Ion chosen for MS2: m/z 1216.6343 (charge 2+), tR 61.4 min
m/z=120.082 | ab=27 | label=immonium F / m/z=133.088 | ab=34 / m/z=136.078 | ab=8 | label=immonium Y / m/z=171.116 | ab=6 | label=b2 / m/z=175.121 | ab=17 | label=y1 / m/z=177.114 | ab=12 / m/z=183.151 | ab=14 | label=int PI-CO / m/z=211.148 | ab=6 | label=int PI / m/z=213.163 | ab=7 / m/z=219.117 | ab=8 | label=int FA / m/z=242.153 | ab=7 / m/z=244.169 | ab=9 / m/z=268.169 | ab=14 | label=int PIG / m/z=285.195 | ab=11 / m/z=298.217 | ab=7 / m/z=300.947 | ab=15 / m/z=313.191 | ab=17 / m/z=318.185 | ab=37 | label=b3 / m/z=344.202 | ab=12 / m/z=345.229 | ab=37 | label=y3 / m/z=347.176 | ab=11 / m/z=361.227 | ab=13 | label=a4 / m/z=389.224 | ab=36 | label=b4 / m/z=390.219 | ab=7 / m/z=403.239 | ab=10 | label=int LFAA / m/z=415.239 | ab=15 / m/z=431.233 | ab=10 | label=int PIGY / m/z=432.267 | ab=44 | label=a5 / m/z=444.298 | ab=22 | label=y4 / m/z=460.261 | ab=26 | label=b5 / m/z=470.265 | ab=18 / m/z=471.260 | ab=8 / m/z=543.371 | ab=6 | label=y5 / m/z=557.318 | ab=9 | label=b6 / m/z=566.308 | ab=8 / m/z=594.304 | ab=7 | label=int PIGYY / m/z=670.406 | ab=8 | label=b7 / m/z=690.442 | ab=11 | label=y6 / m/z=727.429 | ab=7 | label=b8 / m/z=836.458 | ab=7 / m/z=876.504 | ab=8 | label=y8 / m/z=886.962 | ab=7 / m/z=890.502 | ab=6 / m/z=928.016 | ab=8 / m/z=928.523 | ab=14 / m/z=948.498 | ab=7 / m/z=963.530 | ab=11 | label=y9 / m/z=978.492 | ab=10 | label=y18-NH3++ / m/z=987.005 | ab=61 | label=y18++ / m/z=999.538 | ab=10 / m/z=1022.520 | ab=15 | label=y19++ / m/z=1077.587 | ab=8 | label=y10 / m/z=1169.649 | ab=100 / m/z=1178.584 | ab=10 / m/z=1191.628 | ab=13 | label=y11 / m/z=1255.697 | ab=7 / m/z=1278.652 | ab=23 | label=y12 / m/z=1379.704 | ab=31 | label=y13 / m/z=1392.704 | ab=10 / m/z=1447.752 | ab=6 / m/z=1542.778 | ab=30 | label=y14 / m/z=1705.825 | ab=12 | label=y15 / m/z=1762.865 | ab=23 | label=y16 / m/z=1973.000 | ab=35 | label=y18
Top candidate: GLFAAPIGYYTSNNSGEFVVGIR (confidence 99%)
Error: +15.1 ppm | Matched intensity: 63% | Bonds covered: 19 of 22 | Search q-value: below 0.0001 | Measured neutral mass: 2431.254 Da | Order not shown by the fragments: G1-L2, G16-E17, G21-I22

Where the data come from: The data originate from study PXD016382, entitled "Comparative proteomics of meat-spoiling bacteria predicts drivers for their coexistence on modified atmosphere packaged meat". Conditions of this sample: material: bacterial cells; medium: meat simulation medium; time: exponential growth phase. Digested with trypsin. The spectra come from Q Exactive HF-X, and fragmentation was by HCD.